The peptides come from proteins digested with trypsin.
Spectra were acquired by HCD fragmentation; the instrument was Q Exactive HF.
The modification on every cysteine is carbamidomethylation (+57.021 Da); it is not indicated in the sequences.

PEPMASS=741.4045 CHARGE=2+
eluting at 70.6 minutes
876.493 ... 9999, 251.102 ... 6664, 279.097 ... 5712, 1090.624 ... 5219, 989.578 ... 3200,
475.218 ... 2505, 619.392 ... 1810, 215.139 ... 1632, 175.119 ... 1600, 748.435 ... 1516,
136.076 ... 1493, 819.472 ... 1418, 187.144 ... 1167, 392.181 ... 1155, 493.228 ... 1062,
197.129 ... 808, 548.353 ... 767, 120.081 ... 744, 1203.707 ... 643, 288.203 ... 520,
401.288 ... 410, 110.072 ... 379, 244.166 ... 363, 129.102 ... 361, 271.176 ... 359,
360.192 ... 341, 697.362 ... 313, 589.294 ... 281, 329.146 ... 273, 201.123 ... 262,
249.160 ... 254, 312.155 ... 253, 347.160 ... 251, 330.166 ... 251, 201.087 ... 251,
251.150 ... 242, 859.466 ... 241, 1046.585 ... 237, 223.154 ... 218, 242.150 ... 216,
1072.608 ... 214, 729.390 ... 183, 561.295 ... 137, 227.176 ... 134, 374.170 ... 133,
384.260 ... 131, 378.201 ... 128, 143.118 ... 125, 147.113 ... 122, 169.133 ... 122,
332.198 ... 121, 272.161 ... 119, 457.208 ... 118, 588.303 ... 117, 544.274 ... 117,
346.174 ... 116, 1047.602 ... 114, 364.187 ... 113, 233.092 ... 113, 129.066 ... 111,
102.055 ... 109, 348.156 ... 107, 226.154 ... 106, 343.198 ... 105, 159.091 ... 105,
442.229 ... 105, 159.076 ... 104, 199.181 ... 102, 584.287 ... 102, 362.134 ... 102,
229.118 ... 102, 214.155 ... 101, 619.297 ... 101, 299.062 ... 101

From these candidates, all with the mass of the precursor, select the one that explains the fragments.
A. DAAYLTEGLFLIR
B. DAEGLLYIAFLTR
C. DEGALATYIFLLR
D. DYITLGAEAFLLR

D, peptide DYITLGAEAFLLR. Ion types: b and y; matched: 4 for A, 1 for B, 4 for C and 14 for D.

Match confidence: 99%
Assigned peaks: [(876.493, "y8"), (251.102, "a2"), (279.097, "b2"), (1090.624, "y10"), (989.578, "y9"), (475.218, "b4-H2O"), (619.392, "y5"), (215.139, "internal-IT"), (175.119, "y1"), (748.435, "y6"), (136.076, "imm(Y)"), (819.472, "y7"), (187.144, "internal-IT-CO"), (392.181, "b3"), (493.228, "b4"), (197.129, "internal-IT-H2O"), (548.353, "y4"), (120.081, "imm(F)"), (1203.707, "y11"), (288.203, "y2"), (401.288, "y3"), (271.176, "y2-NH3"), (360.192, "internal-YIT-H2O"), (329.146, "internal-GAEA"), (201.087, "internal-AE"), (859.466, "y8-NH3"), (242.150, "internal-LGA"), (1072.608, "y10-H2O"), (227.176, "internal-LL"), (374.170, "b3-H2O"), (384.260, "y3-NH3"), (378.201, "internal-YIT"), (332.198, "internal-AFL"), (272.161, "internal-TLG"), (588.303, "b5-H2O"), (364.187, "a3"), (129.066, "internal-GA"), (102.055, "imm(E)"), (348.156, "internal-EAF"), (343.198, "internal-TLGA"), (199.181, "internal-LL-CO")]